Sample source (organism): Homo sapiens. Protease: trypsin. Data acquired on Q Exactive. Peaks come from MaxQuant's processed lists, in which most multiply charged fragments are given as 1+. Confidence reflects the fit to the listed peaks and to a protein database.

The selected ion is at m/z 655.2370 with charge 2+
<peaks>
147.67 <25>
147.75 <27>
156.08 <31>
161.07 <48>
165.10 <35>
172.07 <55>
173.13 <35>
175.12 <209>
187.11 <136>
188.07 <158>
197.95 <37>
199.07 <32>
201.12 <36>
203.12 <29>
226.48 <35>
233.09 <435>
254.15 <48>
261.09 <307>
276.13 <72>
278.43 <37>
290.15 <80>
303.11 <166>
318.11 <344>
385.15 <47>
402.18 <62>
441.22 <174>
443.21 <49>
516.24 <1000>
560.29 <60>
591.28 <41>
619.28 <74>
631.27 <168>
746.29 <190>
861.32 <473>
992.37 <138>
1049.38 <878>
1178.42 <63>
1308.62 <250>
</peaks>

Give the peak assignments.
ion	m/z
y1	175.12
a2	233.09
b2	261.09
y2	290.15
b3	318.11
y4	516.24
y5	631.27
y6	746.29
y7	861.32
y8	992.37
y9	1049.38
y10	1178.42

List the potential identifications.
MEGMDDDPEDR (99%)

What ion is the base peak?
m/z 516.24 is y4: the last 4 residues (PEDR), charge 1+.

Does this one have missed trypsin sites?
None were missed.

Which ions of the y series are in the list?
y1, y2, y4, y5, y6, y7, y8, y9 and y10.